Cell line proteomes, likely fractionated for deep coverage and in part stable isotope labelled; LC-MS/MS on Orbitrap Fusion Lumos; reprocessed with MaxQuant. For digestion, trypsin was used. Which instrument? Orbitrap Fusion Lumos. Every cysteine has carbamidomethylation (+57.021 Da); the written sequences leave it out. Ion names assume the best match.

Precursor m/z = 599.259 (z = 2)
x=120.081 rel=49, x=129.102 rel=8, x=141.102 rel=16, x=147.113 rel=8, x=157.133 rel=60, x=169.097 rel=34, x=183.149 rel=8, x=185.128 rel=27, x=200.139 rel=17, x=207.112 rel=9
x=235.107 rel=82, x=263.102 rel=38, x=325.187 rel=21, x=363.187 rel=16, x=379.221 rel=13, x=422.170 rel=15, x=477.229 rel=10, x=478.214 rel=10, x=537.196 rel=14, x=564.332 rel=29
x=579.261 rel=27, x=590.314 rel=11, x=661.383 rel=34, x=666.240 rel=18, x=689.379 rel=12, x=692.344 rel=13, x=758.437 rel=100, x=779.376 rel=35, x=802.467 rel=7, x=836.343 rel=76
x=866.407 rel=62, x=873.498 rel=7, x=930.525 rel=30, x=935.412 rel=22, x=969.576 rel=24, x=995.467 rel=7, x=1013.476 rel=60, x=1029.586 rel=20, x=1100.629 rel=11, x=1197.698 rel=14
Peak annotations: [(147.113, "y1 +K"), (422.170, "y3 +CD"), (537.196, "y4 +D"), (666.240, "y5 +E"), (836.343, "y7 +GL"), (935.412, "y8 +V"), (263.102, "b2 +DF"), (129.102, "y1-H2O"), (235.107, "a2"), (120.081, "imm F")]
Best candidate: DFVGLEDCDK
Confidence: almost certain
Lower-ranked matches: none
Modifications: only the fixed ones | Cleavages seen: 6 of 9 | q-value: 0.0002